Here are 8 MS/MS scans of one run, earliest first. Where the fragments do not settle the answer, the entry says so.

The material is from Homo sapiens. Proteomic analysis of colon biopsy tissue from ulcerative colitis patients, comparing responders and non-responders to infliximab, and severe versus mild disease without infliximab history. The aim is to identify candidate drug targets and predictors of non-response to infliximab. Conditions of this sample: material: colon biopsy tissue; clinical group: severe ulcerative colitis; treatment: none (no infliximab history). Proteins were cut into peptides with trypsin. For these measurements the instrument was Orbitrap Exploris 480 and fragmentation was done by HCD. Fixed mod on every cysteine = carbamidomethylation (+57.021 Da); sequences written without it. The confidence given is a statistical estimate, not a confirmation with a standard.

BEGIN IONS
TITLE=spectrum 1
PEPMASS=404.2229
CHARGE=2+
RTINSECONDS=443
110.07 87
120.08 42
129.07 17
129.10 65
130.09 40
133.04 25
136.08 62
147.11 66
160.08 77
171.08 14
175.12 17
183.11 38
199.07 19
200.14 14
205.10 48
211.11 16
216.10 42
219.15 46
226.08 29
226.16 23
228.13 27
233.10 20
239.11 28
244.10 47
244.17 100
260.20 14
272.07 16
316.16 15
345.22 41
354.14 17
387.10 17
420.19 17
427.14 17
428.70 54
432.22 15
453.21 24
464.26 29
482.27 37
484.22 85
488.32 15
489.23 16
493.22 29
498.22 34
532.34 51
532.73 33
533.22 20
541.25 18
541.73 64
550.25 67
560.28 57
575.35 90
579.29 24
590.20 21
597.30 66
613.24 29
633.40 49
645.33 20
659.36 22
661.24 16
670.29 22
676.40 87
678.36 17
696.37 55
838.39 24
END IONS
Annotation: y1 (147.11), y2 (260.20), y4 (488.32), y5 (575.35), y6 (676.40), b2 (233.10), y1-H2O (129.10), y1-NH3 (130.09), a2 (205.10)
What it could be:
- MTSGK[Carbamyl]IK, probability 90%
Molecular formula: C33H62N10O11S; Explained intensity: 19%; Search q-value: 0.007; Protein's organism: Homo sapiens

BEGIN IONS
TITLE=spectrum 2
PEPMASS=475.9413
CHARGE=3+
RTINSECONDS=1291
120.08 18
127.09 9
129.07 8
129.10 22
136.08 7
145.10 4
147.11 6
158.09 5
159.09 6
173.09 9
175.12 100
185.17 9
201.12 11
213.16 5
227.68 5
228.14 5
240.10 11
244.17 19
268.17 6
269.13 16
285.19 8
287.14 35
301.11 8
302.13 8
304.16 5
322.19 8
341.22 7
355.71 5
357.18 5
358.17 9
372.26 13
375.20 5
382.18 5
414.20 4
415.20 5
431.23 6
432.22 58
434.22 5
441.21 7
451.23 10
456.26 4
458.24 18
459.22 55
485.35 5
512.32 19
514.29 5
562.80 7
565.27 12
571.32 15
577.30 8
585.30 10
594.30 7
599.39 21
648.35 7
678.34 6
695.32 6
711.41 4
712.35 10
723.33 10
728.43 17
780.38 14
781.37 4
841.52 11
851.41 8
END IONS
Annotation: y1 (147.11), y2 (244.17), y3 (372.26), y4 (485.35), y5 (599.39), y6 (728.43), y7 (841.52), y9 2+ (514.29), y10 2+ (571.32), b2 (285.19), b4 (456.26), b5 (585.30), y1-H2O (129.10), y6-H2O 2+ (355.71), y10-NH3 2+ (562.80), y11-NH3 2+ (648.35), b2-NH3 (268.17), internal-NGE (301.11), internal-LEN (357.18)
What it could be:
- LK[Carbamyl]NGELENIKPK, probability 75%
- [Carbamyl]-LKNGELENIKPK, probability 10%
Protein's organism: Homo sapiens

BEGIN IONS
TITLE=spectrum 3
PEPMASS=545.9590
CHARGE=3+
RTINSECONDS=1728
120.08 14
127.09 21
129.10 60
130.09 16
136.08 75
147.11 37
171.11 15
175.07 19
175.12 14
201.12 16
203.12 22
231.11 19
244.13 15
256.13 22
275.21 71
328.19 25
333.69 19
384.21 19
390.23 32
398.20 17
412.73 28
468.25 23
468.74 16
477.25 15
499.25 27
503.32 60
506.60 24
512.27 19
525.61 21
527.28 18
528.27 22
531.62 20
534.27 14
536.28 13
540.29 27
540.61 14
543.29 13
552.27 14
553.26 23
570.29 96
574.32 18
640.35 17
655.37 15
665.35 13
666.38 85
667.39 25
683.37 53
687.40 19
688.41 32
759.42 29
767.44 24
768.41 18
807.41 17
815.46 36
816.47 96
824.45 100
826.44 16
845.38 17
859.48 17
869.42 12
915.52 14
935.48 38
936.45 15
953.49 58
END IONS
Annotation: y1 (147.11), y2 (275.21), y3 (390.23), y4 (503.32), y5 (666.38), y5 2+ (333.69), y6 (767.44), y6 2+ (384.21), y7 (824.45), y7 2+ (412.73), y8 (953.49), y8 2+ (477.25), b4 (499.25), b5 (570.29), b6 (683.37), b8 (869.42), y1-H2O (129.10), y1-NH3 (130.09), y8-H2O (935.48), y8-NH3 (936.45), y8-H2O 2+ (468.25), y8-NH3 2+ (468.74), b5-H2O (552.27), b5-NH3 (553.26), b6-H2O (665.35), b7-NH3 2+ (398.20), parent-NH3 3+ (540.29), internal-DK (244.13), immonium Y (136.08)
What it could be:
- [Carbamyl]-TPKEAIEGTYIDKK, probability 85%
Molecular formula: C72H118N18O25; Explained intensity: 59%; Protein's organism: Homo sapiens

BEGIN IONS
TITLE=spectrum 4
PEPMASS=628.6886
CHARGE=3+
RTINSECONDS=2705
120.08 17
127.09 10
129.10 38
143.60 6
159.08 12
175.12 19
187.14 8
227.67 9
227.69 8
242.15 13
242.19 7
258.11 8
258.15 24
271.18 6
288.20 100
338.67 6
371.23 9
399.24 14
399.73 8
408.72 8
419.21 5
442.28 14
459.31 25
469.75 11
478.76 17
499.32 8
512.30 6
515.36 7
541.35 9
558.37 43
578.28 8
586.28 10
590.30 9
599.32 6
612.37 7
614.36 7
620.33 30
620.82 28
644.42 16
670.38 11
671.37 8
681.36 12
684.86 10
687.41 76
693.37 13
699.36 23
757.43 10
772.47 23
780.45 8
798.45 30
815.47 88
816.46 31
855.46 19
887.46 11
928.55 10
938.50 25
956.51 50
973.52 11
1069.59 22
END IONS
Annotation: y1 (175.12), y2 (288.20), y3 (459.31), y4 (558.37), y5 (687.41), y6 (815.47), y7 (928.55), y12 2+ (693.37), y13 2+ (757.43), b2 (159.08), b3 (258.15), b4 (371.23), b5 (499.32), b9 (855.46), b10 (956.51), b10 2+ (478.76), b11 (1069.59), b12 2+ (599.32), y2-NH3 (271.18), y3-NH3 (442.28), y4-NH3 (541.35), y5-NH3 (670.38), y6-NH3 (798.45), y6-H2O 2+ (399.24), y6-NH3 2+ (399.73), y12-NH3 2+ (684.86), b10-H2O (938.50), b10-H2O 2+ (469.75), internal-LQ (242.15), internal-LK (242.19)
What it could be:
- TGVLKPGSDTLQEVK[Carbamyl]LR, probability 90%
Molecular formula: C81H142N24O27; Explained intensity: 65%; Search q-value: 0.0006; Protein's organism: Homo sapiens

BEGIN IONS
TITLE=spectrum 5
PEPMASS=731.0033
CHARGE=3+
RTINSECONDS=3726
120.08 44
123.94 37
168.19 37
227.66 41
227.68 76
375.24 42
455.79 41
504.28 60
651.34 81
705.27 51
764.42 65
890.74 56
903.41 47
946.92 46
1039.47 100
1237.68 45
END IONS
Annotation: y3 (375.24), y4 (504.28), y5 (651.34), y6 (764.42), y15 2+ (903.41), y16 2+ (946.92), y18 2+ (1039.47), b13-H2O 2+ (705.27), immonium F (120.08)
What it could be:
- IGQSPFHGDDEDELFESIR, probability 90%
Molecular formula: C95H139N25O35; Explained intensity: 62%; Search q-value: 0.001; Protein's organism: Homo sapiens

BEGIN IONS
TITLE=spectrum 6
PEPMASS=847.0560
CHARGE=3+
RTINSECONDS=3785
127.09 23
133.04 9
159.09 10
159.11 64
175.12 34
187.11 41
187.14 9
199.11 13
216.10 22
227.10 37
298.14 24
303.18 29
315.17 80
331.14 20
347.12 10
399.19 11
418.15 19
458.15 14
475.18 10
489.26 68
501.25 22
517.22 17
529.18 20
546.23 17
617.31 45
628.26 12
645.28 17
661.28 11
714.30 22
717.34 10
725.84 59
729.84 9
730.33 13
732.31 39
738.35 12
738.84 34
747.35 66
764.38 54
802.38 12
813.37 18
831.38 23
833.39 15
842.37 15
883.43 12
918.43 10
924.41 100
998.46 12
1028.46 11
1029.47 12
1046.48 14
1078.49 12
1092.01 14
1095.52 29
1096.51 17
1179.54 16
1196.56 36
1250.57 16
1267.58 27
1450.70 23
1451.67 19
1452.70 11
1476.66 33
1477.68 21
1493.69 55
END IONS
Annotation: y1 (175.12), y2 (303.18), y3 (489.26), y4 (617.31), y5 (764.38), y6 (924.41), y7 (1095.52), y8 (1196.56), y9 (1267.58), y11 (1493.69), y11 2+ (747.35), b2 (187.11), b3 (315.17), b4 (501.25), b5 (661.28), b6 (732.31), b7 (831.38), b8 (918.43), b9 (1046.48), y7-NH3 (1078.49), y8-NH3 (1179.54), y9-NH3 (1250.57), y11-NH3 (1476.66), y11-H2O 2+ (738.35), y11-NH3 2+ (738.84), y12-H2O 2+ (802.38), b3-NH3 (298.14), b6-H2O (714.30), b7-H2O (813.37), b9-H2O (1028.46), a2 (159.11), internal-PE-CO (199.11), internal-SQ (216.10), internal-PE (227.10), internal-CAV (331.14), internal-WC (347.12), internal-PEAT (399.19), internal-WCA (418.15), immonium C(cam) (133.04), immonium W (159.09), b9-H2O M+1 (1029.47)
What it could be:
- SVQWCAVSQPEATK[Carbamyl]CFQWQR, probability 90%
Molecular formula: C110H163N33O33S2; Explained intensity: 76%; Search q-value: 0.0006; Protein's organism: Homo sapiens

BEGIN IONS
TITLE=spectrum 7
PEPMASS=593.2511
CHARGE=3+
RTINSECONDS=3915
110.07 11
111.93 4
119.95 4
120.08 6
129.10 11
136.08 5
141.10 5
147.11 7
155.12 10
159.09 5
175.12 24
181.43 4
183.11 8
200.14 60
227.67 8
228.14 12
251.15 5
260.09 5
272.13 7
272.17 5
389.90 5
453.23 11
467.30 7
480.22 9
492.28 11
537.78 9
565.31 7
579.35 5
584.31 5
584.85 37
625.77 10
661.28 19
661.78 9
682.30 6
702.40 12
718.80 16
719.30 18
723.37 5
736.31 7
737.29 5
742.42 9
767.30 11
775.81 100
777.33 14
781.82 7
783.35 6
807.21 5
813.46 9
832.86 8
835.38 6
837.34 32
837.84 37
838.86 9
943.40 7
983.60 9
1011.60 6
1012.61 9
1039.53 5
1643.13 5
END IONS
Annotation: -
What it could be: unknown

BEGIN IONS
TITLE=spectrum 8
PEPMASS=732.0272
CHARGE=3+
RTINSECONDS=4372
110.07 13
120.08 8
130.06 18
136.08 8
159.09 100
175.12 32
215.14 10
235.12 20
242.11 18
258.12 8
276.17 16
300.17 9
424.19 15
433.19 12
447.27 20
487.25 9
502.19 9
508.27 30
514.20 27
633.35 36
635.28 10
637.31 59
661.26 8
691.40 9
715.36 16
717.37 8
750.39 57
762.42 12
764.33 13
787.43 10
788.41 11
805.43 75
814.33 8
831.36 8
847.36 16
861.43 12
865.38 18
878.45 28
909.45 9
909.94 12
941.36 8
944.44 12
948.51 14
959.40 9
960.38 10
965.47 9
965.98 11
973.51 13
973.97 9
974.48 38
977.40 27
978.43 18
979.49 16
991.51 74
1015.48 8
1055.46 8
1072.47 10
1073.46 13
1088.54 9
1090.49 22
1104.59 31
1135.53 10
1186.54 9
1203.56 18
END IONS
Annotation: y1 (175.12), y2 (276.17), y3 (447.27), y6 (805.43), y7 (991.51), y8 (1104.59), b10 (977.40), b11 (1090.49), b12 (1203.56), y5-NH3 (717.37), y6-H2O (787.43), y6-NH3 (788.41), y7-H2O (973.51), y7-NH3 (974.48), y7-H2O 2+ (487.25), b3-H2O (242.11), b11-H2O (1072.47), b11-NH3 (1073.46), b12-NH3 (1186.54), internal-WA (258.12), internal-IW (300.17), internal-PNGYDN (661.26), immonium Y (136.08), immonium W (159.09)
What it could be:
- ASTPNGYDNGIIWATWK[Carbamyl]TR, probability 40%